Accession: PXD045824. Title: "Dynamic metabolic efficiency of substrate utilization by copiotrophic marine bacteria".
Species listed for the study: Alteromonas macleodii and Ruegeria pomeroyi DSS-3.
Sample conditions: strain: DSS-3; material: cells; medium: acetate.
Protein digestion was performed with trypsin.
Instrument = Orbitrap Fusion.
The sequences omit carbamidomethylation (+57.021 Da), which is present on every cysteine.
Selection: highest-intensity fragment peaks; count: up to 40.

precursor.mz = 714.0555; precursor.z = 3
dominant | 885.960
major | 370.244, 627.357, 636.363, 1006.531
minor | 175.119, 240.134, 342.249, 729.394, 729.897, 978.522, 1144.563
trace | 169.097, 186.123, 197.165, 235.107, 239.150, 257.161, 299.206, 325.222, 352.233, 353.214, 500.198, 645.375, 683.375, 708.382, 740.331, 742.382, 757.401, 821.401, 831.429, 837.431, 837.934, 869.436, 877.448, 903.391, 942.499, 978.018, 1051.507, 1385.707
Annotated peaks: 175.12 [y1 +R], 627.36 [y6], 742.38 [y7 +D], 636.36 [y11^2], 729.39 [y13^2 +AD], 837.43 [y15^2 +TD], 885.96 [y16^2 +P], 942.50 [y17^2 +L], 978.02 [y18^2 +A], 1006.53 [y19^2 +G], 186.12 [b2 +KG], 257.16 [b3 +A], 370.24 [b4 +L], 683.38 [b7 +PTD], 869.44 [b9 +AD], 757.40 [b14^2], 877.45 [y16-NH3^2], 169.10 [b2-NH3], 239.15 [b3-H2O], 240.13 [b3-NH3], 352.23 [b4-H2O], 353.21 [b4-NH3], 342.25 [a4], 708.38 [precursor-NH3^3], 500.20 [internal PTDAD], 729.90 [y13^2 iso1], 837.93 [y15^2 iso1], 978.52 [y18^2 iso1]
Peptide: KGALPTDADFLLRDPAVNAR (0.99)
Mods: none
Chemical formula: C94H154N28O29
Calculated monoisotopic mass: 2139.1437 Da
Source protein: Isoleucine--tRNA ligase (ileS, Q5LNR7)
Protein positions: 519-538
Taxon: Ruegeria pomeroyi
Measured neutral mass: 2139.145 Da